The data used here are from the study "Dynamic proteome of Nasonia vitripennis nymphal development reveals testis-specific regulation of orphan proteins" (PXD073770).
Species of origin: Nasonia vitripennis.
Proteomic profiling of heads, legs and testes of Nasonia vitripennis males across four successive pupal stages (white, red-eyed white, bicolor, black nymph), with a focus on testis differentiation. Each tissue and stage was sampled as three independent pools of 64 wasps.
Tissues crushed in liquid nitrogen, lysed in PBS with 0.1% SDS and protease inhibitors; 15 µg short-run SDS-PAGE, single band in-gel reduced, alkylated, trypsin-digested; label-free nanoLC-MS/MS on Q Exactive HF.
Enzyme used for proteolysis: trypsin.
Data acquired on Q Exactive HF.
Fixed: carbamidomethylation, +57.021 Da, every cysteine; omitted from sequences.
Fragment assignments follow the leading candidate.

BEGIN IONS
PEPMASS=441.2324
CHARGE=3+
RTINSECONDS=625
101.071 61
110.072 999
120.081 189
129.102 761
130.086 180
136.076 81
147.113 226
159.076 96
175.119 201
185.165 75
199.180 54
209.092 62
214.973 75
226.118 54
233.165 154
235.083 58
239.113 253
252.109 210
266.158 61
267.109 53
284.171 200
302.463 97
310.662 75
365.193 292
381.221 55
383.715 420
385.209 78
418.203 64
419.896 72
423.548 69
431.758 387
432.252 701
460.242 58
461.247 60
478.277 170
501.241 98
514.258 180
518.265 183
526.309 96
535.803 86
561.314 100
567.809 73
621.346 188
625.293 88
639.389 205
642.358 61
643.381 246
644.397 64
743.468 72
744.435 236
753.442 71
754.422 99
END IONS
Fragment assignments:
147.113,y(1) +K
284.171,y(2) +H
514.258,y(4) +TE
252.109,b(2) +NH
365.193,b(3) +I
478.277,b(4) +I
129.102,y(1)-H2O
130.086,y(1)-NH3
625.293,y(5)-NH3
235.083,b(2)-NH3
461.247,b(4)-NH3
561.314,b(5)-H2O
101.071,immonium Q
110.072,immonium H
Interpretation: NHIITTQTEHK - 0.99
Elemental formula: C56H92N18O19
Calculated monoisotopic mass: 1320.6786 Da
Explained intensity: 41%
Protein's organism: Nasonia vitripennis